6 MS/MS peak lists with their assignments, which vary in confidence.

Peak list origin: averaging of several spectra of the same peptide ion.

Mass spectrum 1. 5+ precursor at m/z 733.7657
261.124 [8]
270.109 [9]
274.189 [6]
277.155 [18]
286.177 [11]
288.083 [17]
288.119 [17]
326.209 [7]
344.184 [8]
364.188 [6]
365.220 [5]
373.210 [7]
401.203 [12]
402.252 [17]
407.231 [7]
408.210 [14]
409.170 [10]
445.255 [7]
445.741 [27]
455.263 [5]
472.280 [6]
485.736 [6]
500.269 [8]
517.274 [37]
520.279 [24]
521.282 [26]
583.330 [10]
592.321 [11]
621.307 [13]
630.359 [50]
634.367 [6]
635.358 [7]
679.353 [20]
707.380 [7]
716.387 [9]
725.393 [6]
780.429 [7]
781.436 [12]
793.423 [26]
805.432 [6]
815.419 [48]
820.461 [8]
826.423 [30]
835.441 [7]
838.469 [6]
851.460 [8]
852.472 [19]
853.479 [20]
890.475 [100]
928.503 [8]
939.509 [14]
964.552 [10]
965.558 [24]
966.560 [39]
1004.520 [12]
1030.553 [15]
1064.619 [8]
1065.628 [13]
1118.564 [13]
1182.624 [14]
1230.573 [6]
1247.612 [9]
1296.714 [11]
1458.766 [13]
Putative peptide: YLSFLTLKPTMYIANVNEDGFENNPYLDQVR
Confidence in the match: very strong
PTMs: none
Intensity explained: 43%
Protein: Ribosome-binding ATPase YchF (ychF, P0ABU2)
Organism: Escherichia coli
Ion assignments: 261.124 internal-PY; 274.189 y2; 277.155 b2; 364.188 b3; 402.252 y3; 445.741 y7(2+); 517.274 y4; 630.359 y5; 707.380 b6-18; 725.393 b6; 793.423 y6; 820.461 b7-18; 838.469 b7; 890.475 y7; 928.503 b16(2+); 966.560 b8; 1004.520 y8; 1118.564 y9; 1230.573 y10-17; 1247.612 y10; 1458.766 b12

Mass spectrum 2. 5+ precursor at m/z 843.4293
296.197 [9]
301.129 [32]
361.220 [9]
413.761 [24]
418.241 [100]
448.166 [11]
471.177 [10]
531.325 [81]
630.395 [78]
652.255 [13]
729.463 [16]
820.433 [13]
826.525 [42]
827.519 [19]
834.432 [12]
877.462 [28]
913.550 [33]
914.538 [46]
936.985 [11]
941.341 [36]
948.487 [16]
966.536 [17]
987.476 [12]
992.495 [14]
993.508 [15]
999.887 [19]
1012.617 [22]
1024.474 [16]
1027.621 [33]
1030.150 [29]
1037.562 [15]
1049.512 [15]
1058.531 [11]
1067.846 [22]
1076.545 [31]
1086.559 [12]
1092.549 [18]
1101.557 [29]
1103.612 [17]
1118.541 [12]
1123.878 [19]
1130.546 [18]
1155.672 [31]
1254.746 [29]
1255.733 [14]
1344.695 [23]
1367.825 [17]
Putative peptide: YHM[+15.9949]GFSSDFQTDGGLVHLALAFNPSHLEIVSPVVIGSVR
Confidence in the match: strong
PTMs: oxidation on M3
Intensity explained: 54%
Protein: 2-oxoglutarate dehydrogenase E1 component (sucA, P0AFG3)
Organism: Escherichia coli
Ion assignments: 296.197 internal-PVV; 301.129 b2; 361.220 y3; 413.761 y8(2+); 418.241 y4; 448.166 b3; 471.177 b8(2+); 531.325 y5; 630.395 y6; 652.255 b5; 729.463 y7; 913.550 y9; 941.341 b8; 966.536 y18-18(2+); 999.887 y29(3+); 1012.617 y10; 1030.150 b28(3+); 1067.846 b29(3+); 1254.746 y12; 1255.733 y12 isotope; 1367.825 y13

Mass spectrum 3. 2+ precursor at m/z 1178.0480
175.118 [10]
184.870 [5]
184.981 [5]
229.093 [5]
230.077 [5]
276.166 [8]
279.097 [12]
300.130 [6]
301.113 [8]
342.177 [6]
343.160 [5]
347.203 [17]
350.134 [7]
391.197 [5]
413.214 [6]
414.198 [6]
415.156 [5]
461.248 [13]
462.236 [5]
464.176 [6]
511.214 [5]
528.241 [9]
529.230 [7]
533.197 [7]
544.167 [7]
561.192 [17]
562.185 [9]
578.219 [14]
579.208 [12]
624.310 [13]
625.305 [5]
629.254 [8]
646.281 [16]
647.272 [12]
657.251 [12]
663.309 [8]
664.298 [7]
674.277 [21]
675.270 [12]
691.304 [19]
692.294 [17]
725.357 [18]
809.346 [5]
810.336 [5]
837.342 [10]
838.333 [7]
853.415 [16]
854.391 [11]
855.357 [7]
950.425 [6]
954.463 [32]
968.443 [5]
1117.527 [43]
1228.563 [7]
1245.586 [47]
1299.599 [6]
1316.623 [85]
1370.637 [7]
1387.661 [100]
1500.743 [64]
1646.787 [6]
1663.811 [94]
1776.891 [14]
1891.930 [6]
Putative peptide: YDANN[+0.9840]IYLAAQYTQTYNATR
Confidence in the match: strong
Also possible: YDAN[+0.9840]NIYLAAQYTQTYNATR (very weak)
Too few site-determining ions to place the modification firmly.
PTMs: deamidation on N5
Intensity explained: 79%
Protein: Outer membrane porin C (ompC, P06996)
Organism: Escherichia coli
Ion assignments under the best match: 175.118 y1; 230.077 internal-NN[+0.9840]; 276.166 y2; 279.097 b2; 301.113 internal-DAN; 343.160 internal-NN[+0.9840]I; 347.203 y3; 350.134 b3; 414.198 internal-ANN[+0.9840]I; 461.248 y4; 464.176 b4; 561.192 b5-18; 579.208 b5; 624.310 y5; 625.305 y5 isotope; 664.298 a6; 674.277 b6-18; 675.270 b6-18 isotope; 692.294 b6; 725.357 y6; 837.342 b7-18; 838.333 b7-18 isotope; 853.415 y7; 855.357 b7; 950.425 b8-18; 954.463 y8; 968.443 b8; 1117.527 y9; 1228.563 y10-17; 1245.586 y10; 1299.599 y11-17; 1316.623 y11; 1370.637 y12-17; 1387.661 y12; 1500.743 y13; 1646.787 y14-17; 1663.811 y14; 1776.891 y15; 1891.930 y16

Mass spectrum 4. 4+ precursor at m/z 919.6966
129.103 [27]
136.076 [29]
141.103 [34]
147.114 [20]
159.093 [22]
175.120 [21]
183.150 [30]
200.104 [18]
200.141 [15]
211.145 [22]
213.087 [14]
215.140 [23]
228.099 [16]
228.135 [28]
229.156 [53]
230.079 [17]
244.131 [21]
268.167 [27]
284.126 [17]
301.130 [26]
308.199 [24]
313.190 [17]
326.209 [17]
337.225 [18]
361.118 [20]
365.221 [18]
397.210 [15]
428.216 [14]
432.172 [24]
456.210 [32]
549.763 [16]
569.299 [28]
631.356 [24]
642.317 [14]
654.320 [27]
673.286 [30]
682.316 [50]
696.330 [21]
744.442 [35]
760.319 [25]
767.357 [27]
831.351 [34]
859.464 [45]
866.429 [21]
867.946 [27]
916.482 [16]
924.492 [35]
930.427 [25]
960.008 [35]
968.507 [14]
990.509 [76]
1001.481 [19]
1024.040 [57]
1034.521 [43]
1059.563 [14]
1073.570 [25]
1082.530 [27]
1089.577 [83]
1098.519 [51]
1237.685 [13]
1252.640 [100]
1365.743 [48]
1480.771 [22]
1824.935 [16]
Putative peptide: WNMLHPLETPRVPYIAQVMN[+0.9840]DAPAVASTDYM[+15.9949]K
Confidence in the match: strong
PTMs: deamidation on N20 and oxidation on M31
Intensity explained: 41%
Protein: Pyruvate dehydrogenase E1 component (aceE, P0AFG8)
Organism: Escherichia coli
Ion assignments: 129.103 y1-18; 136.076 imm. Y; 147.114 y1; 159.093 imm. W; 268.167 internal-PAV; 284.126 internal-DAP; 301.130 b2; 313.190 internal-IAQ; 432.172 b3; 549.763 y10(2+); 654.320 a5; 673.286 y5; 682.316 b5; 696.330 y6-64; 760.319 y6; 767.357 y7-64; 831.351 y7; 866.429 y8-64; 867.946 b14(2+); 924.492 b15(2+); 930.427 y8; 960.008 b16(2+); 1024.040 b17(2+); 1034.521 y10-64; 1073.570 b18(2+); 1098.519 y10

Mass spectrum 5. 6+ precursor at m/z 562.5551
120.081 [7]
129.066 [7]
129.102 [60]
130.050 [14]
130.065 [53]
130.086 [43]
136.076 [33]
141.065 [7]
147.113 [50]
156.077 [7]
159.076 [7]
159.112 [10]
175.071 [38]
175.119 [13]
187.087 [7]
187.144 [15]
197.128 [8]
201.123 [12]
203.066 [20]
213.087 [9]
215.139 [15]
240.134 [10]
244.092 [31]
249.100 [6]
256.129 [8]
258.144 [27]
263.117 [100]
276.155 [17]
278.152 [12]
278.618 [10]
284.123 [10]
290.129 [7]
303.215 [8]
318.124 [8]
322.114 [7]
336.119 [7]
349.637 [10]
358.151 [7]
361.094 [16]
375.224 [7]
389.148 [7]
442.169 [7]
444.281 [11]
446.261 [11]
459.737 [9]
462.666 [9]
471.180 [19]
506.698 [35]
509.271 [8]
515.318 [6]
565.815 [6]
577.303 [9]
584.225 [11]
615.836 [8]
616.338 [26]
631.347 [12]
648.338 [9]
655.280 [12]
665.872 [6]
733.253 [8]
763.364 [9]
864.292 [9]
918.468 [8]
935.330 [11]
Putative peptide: YGDQAMAGMDHSQMMGHMGHGN[+0.9840]MNHMNHGGK
Confidence in the match: very weak
Also possible: YGDQAMAGMDHSQMMGHMGHGNMN[+0.9840]HMNHGGK (very weak); YGDQAMAGMDHSQMMGHMGHGNMNHMN[+0.9840]HGGK (very weak)
Too few site-determining ions to place the modification firmly.
Ion assignments under the best match: 129.102 y1-18; 130.086 y1-17; 136.076 imm. Y; 147.113 y1; 336.119 b3; 506.698 y28(6+); 864.292 b24(3+)

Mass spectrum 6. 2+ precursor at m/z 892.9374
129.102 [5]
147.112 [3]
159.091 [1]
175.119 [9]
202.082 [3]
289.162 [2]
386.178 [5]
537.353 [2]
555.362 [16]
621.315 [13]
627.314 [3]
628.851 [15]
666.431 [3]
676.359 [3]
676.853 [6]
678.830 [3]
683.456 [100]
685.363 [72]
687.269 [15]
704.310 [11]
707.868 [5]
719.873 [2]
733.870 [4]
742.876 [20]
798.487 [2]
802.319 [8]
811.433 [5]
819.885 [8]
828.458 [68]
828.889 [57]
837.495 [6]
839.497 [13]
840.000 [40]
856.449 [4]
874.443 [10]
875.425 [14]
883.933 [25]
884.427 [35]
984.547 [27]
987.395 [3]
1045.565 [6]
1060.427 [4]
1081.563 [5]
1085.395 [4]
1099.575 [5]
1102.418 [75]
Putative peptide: WNN[+0.9840]NRN[+0.9840]GEDPVAIRK
Confidence in the match: strong
Also possible: WNNN[+0.9840]RN[+0.9840]GEDPVAIRK (very weak)
Too few site-determining ions to place the modification firmly.
PTMs: deamidation on N3 and deamidation on N6
Intensity explained: 56%
Protein: Succinate dehydrogenase flavoprotein subunit (sdhA, P0AC41)
Organism: Escherichia coli
Ion assignments under the best match: 129.102 y1-18; 147.112 y1; 159.091 imm. W; 386.178 internal-N[+0.9840]NR; 537.353 internal-PVAIR; 666.431 y6-17; 676.359 y12-18(2+); 676.853 y12-17(2+); 683.456 y6; 685.363 y12(2+); 733.870 y13-18(2+); 742.876 y13(2+); 798.487 y7; 819.885 b14(2+); 883.933 p-18(2+); 884.427 p-17(2+); 984.547 y9; 987.395 b8; 1081.563 y10-18; 1085.395 b9-17; 1099.575 y10; 1102.418 b9

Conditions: The material is from Escherichia coli. Which fragmentation method? HCD.